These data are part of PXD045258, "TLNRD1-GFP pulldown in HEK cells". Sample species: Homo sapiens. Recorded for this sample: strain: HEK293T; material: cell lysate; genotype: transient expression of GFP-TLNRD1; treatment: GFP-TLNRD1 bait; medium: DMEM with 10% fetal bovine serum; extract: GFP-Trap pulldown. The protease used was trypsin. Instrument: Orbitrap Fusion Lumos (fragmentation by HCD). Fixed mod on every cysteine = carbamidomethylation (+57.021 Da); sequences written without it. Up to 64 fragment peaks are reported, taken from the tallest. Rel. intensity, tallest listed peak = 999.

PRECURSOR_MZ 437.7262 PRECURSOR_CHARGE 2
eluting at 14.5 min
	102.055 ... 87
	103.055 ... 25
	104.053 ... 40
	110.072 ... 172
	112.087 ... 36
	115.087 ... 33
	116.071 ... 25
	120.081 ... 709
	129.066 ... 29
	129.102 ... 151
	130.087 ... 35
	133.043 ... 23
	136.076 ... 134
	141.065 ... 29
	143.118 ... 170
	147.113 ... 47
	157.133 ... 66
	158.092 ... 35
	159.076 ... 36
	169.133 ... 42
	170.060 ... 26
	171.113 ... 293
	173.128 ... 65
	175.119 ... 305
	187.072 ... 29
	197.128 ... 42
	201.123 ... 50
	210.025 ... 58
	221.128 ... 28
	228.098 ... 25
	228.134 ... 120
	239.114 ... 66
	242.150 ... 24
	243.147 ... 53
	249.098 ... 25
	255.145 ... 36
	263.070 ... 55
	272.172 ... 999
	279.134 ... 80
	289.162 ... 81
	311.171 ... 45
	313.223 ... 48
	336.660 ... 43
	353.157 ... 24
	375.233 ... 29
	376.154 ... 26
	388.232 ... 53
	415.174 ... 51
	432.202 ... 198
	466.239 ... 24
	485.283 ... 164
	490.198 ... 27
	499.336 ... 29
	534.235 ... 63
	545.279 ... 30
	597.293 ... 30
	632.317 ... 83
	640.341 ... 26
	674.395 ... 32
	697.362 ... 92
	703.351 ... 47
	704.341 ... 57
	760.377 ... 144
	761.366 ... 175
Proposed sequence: LGGLM[Oxidation]DPR
Confidence in the match: near certain
Alternative assignments: none
Elemental formula: C36H63N11O12S
Error: +0.0 ppm
Intensity explained: 42%
Bonds covered: 6 of 7
Protein: DNA-directed RNA polymerase II subunit RPB1 (POLR2A, P24928)
Location: 54-61
Fragment assignments:
| m/z | ion |
|---|---|
| 104.053 | imm(M) |
| 112.087 | imm(R-NH3) |
| 143.118 | a2+ |
| 158.092 | y1-NH3+ |
| 171.113 | b2+ |
| 175.119 | y1+ |
| 228.134 | b3+ |
| 255.145 | y2-NH3+ |
| 272.172 | y2+ |
| 376.154 | internal LM[Oxidation]D |
| 534.235 | y4+ |
| 640.341 | y6-CH4SO+ |
| 697.362 | y7-CH4SO+ |
| 704.341 | y6+ |
| 761.366 | y7+ |